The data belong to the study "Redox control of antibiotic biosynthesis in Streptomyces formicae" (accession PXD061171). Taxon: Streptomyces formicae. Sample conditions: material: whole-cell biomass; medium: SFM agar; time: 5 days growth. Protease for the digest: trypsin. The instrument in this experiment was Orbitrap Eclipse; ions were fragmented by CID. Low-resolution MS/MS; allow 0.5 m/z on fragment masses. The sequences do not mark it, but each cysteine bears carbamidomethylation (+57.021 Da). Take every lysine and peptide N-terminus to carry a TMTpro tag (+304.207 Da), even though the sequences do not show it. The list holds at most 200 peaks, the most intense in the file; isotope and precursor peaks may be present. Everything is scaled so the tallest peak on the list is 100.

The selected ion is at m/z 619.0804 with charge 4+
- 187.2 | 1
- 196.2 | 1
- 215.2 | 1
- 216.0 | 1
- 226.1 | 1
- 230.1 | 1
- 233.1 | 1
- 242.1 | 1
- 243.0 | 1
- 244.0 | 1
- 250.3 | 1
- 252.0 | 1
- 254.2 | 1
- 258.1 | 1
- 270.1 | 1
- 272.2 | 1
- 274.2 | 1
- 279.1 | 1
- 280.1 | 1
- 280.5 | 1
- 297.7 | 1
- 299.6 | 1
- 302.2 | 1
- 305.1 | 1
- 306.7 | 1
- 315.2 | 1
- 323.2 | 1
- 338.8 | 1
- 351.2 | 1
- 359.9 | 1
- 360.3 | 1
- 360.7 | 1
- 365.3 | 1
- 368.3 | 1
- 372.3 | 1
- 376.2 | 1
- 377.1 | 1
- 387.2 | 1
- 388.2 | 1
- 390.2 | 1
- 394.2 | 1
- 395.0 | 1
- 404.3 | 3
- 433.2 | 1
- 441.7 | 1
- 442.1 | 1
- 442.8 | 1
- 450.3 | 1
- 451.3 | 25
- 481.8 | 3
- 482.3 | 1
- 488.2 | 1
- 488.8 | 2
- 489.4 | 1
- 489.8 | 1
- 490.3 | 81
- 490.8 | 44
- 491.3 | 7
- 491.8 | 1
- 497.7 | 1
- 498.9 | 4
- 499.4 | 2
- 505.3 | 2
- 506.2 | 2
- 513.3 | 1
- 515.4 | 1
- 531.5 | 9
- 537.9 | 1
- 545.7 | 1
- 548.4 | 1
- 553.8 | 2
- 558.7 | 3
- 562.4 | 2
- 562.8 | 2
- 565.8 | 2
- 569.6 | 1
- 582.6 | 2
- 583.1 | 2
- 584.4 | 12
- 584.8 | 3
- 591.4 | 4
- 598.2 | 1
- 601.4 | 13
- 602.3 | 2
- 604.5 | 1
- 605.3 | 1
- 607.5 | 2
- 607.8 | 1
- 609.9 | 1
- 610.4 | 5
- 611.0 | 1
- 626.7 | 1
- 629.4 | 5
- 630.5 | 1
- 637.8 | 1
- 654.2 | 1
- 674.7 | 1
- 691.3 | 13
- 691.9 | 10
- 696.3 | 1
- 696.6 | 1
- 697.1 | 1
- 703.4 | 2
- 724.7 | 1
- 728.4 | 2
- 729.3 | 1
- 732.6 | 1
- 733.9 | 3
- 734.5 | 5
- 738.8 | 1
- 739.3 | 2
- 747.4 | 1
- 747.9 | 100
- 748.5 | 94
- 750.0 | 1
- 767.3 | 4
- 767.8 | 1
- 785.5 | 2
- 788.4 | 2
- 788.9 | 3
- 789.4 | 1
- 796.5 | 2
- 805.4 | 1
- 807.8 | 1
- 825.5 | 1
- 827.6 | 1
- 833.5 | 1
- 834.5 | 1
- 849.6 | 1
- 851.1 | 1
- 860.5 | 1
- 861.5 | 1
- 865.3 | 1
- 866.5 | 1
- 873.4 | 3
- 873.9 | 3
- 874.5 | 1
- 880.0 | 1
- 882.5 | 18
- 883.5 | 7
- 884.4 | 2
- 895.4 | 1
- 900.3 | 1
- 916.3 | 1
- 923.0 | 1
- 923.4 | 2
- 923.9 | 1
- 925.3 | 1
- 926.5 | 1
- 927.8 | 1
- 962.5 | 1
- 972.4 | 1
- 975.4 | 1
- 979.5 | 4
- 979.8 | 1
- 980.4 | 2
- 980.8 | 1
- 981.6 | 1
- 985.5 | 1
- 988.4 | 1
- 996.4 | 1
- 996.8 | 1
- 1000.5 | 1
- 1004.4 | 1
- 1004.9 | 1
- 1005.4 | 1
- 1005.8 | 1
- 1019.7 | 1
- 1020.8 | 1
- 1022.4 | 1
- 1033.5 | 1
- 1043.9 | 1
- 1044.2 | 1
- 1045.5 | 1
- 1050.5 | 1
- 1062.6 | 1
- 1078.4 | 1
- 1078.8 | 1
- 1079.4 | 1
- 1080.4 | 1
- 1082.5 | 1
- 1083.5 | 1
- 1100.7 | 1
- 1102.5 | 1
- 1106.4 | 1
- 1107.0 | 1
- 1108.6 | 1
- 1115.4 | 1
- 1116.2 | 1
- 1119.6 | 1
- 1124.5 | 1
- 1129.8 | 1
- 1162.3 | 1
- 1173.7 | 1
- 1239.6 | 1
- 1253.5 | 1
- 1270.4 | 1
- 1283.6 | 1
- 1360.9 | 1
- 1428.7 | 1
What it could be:
1) VFDREEGDELPPGVNQLVR	99%
Mods: only the fixed ones; Chemical formula: C102[13C]7H174N28[15N]2O35; Monoisotopic mass: 2472.2933 Da; Precursor error: -0.3 ppm; Backbone bonds with an ion: 7 of 18; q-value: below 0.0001; Protein: DNA-directed RNA polymerase subunit beta (rpoB, A0A291QE99); Protein positions: 838-856; Organism: Streptomyces formicae
Fragment assignments: b_1 (404.3); y_9++ (490.3); y_5 (629.4); y_5 isotope (630.5); b_9++ (691.3); b_10++ (747.9); y_7 (785.5); b_11++ (796.5); b_13++ (873.9); y_8 (882.5); y_8 isotope (883.5); y_9 (979.5)